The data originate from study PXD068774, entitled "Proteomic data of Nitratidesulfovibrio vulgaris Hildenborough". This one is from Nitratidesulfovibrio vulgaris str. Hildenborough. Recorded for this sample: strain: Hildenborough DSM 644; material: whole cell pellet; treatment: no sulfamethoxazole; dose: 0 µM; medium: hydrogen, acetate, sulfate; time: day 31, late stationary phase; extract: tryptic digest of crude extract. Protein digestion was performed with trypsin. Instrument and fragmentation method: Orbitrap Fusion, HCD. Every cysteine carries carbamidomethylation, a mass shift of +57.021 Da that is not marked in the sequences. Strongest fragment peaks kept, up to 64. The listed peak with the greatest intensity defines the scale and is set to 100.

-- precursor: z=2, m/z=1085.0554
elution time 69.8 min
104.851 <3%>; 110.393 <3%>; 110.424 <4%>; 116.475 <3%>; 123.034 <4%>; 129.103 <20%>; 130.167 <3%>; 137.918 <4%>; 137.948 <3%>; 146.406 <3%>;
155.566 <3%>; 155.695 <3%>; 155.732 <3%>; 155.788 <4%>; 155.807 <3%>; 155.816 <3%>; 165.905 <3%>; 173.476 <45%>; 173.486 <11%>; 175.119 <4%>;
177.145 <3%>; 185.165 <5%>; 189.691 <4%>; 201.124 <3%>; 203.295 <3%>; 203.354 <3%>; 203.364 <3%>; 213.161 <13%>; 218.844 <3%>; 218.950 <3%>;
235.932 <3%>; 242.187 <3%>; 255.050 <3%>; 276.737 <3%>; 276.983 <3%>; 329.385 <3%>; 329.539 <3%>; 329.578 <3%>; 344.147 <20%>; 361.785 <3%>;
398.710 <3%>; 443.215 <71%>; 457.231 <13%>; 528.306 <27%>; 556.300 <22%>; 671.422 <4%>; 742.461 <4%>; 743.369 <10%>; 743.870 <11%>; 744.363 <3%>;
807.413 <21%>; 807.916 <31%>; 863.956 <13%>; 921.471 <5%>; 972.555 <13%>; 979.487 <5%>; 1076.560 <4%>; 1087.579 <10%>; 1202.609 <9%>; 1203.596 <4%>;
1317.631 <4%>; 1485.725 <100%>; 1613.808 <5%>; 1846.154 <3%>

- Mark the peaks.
  - y1, 175.119
- a2, 185.165
- b2, 213.161
- internal IK, 242.187
- internal LDD, 344.147
- b4, 443.215
- internal LDDI, 457.231
- a5, 528.306
- b5, 556.300
- y6, 671.422
- y7, 742.461
- y14^2, 743.369
- y14^2 M+1, 743.870
- y15^2, 807.413
- y15^2 M+1, 807.916
- y16^2, 863.956
- y17^2, 921.471
- y9, 972.555
- y10, 1087.579
- y11, 1202.609
- y12, 1317.631
- y14, 1485.725
- y15, 1613.808

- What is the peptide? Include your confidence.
    VLDDIKPADDDETAGVNIIR: 99%

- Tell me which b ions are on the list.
  b2, b4 and b5.

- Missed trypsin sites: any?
  Missed sites: 0.